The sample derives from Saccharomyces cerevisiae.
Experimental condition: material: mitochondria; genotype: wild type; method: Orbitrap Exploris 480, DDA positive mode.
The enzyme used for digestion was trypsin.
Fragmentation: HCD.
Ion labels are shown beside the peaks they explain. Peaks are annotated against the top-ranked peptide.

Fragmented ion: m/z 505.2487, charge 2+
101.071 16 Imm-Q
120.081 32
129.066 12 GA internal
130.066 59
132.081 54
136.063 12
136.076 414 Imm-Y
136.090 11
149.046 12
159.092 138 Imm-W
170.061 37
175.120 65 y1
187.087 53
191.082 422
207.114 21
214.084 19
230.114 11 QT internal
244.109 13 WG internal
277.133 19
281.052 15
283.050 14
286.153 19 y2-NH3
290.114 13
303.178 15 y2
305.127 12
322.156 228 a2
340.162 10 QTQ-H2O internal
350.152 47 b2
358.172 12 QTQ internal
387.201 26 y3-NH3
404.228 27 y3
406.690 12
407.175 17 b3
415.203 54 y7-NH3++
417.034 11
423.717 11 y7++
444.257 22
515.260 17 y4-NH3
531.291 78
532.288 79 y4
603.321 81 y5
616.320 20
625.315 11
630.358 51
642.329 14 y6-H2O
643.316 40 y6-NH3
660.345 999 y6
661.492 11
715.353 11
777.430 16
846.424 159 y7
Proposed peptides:
#1 YWGAQTQR [99%]
Modified residues: none; Precursor mass error: +5.1 ppm; Bond coverage: 7 of 7; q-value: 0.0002; Taxon: Saccharomyces cerevisiae; Order not fixed by the main ion series: none
Apparently also in the isolation window: GSSFVSPATR/2 at m/z 504.76, with y4 444.257, y5 531.291, y6 630.358, y7 777.430